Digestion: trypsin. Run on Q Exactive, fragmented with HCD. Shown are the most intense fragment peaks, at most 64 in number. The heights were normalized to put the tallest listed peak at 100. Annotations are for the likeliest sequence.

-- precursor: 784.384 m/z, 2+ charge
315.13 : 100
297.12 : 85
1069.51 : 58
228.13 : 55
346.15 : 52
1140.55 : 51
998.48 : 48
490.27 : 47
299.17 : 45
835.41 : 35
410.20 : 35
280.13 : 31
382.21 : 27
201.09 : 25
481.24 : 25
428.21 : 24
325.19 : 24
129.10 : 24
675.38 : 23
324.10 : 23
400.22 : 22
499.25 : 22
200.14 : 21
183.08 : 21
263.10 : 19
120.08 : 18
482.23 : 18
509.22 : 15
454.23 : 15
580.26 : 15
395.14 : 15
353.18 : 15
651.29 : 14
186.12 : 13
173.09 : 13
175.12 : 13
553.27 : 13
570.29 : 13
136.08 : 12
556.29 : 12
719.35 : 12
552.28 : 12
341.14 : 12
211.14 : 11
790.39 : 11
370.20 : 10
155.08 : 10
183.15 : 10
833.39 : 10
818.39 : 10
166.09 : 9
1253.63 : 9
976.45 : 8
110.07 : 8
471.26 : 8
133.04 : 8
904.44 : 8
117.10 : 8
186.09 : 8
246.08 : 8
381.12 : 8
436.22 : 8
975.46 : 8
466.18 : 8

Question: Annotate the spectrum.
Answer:
ion	m/z
b3	315.13
b3-H2O	297.12
y9	1069.51
int. NL	228.13
int. C(cam)GK	346.15
y10	1140.55
y8	998.48
y4	490.27
int. ANL	299.17
y7	835.41
b4-H2O	410.20
y2	280.13
b2	201.09
b5-H2O	481.24
b4	428.21
int. PIN	325.19
y6	675.38
int. YC(cam)	324.10
a4	400.22
b5	499.25
int. NL-CO	200.14
b2-H2O	183.08
y2-NH3	263.10
Imm-F	120.08
b5-NH3	482.23
int. YC(cam)GK	509.22
int. AYC(cam)	395.14
int. GK	186.12
a2	173.09
b6-NH3	553.27
b6	570.29
Imm-Y	136.08
b6-H2O	552.28
int. PI	211.14
int. PI-CO	183.15
y7-NH3	818.39
y1	166.09
y11	1253.63
a5	471.26
Imm-C(cam)	133.04
int. AN	186.09
int. YC(cam)G	381.12
int. AAYC(cam)	466.18

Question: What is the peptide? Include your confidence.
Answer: EANLAAYC(cam)GKPINF
Confidence in the match: 0.99